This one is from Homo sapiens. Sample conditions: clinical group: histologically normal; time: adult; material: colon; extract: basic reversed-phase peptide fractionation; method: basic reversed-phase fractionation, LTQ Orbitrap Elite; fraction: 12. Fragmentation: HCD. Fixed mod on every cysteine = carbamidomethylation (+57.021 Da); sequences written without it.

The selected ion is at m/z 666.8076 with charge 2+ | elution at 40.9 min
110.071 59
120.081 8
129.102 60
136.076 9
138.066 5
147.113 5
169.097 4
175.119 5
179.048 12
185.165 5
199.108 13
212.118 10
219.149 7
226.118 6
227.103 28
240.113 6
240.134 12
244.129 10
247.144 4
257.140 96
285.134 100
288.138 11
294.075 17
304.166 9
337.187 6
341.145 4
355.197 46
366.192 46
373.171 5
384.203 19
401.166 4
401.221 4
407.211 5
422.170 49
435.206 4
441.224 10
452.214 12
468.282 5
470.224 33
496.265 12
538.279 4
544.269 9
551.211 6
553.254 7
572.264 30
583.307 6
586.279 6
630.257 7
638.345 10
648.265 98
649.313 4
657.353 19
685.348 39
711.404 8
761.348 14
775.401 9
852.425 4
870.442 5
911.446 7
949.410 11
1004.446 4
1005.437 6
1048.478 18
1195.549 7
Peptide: HFVGMLPEKDC (firm)
PTMs: only the fixed ones | Formula: C58H89N15O17S2 | Calculated mass: 1331.6002 Da | Mass error: +0.3 ppm | Source protein: Destrin (DSTN, P60981) | Location: 70-80 | Taxon: Homo sapiens
Peak annotations:
m/z 179.048: y_1
m/z 294.075: y_2
m/z 422.170: y_3
m/z 551.211: y_4
m/z 648.265: y_5
m/z 761.348: y_6
m/z 949.410: y_8
m/z 1048.478: y_9
m/z 1195.549: y_10
m/z 285.134: b_2
m/z 384.203: b_3
m/z 441.224: b_4
m/z 572.264: b_5
m/z 685.348: b_6
m/z 911.446: b_8
m/z 630.257: y_5-H2O
m/z 366.192: b_3-H2O
m/z 257.140: a_2
m/z 544.269: a_5
m/z 657.353: a_6
m/z 199.108: internal PE-CO
m/z 219.149: internal FV-CO
m/z 227.103: internal PE
m/z 244.129: internal KD
m/z 247.144: internal FV
m/z 288.138: internal VGM
m/z 304.166: internal FVG
m/z 337.187: internal PEK-H2O
m/z 355.197: internal PEK
m/z 373.171: internal EKD
m/z 401.221: internal VGML
m/z 435.206: internal FVGM
m/z 468.282: internal LPEK
m/z 470.224: internal PEKD
m/z 110.071: imm. H
m/z 120.081: imm. F